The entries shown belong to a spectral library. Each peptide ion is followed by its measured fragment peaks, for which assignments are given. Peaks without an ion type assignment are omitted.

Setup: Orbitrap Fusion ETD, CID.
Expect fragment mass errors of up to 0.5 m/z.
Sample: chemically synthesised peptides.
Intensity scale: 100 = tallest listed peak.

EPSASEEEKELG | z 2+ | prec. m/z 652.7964
575.4 ... 7 = y(5)
579.4 ... 8 = y(11)-H2O^2
588.4 ... 13 = y(11)^2
601.4 ... 10 = b(6)
615.5 ... 17 = b(11)^2
643.6 ... 100 = precursor-H2O^2
704.4 ... 8 = y(6)
730.3 ... 8 = b(7)
833.4 ... 10 = y(7)
987.4 ... 8 = b(9)
1098.4 ... 43 = b(10)-H2O
Assignment confidence: firm, 99%